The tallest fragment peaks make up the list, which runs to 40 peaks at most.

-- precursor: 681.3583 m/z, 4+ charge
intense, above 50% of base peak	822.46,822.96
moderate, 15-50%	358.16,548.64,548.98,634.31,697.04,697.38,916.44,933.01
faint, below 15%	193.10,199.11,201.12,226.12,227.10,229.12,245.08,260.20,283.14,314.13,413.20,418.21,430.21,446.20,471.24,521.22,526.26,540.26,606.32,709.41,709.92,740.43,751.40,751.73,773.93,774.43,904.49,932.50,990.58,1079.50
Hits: {"LDELYPQGYPESVIQHLGYLFLK": 0.99}
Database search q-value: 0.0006
Protein match: Mesothelin (MSLN, Q13421)
Organism: Homo sapiens
Precursor neutral mass: 2721.404 Da
Interpreted peaks:
822.96 → y14++ isotope
822.46 → y14++
697.38 → y18+++ isotope
697.04 → y18+++
548.98 → y14+++ isotope
634.31 → b5
548.64 → y14+++
358.16 → b3
916.44 → b8
933.01 → y16++ isotope
226.12 → internal-PQ
932.50 → y16++
283.14 → internal-PQG
229.12 → b2
471.24 → b4
751.73 → y19+++ isotope
227.10 → internal-PE
740.43 → y6
314.13 → internal-PES
709.92 → y12++ isotope
245.08 → internal-DE
1079.50 → b9
709.41 → y12++
990.58 → y8
199.11 → internal-PE-CO
521.22 → internal-DELY
751.40 → y19+++
413.20 → internal-PESV
446.20 → internal-YPQG
774.43 → y13++ isotope
606.32 → a5
773.93 → y13++
260.20 → y2
201.12 → a2

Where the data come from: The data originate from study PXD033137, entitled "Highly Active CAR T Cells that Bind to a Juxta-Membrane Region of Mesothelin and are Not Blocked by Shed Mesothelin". The biological material was derived from Homo sapiens. Conditions of this sample: material: ascites fluid; extract: anti-mesothelin immunoaffinity purified shed mesothelin, trypsin digest; fraction: fraction 3. Proteins were cut into peptides with trypsin. For these measurements the instrument was Orbitrap Fusion.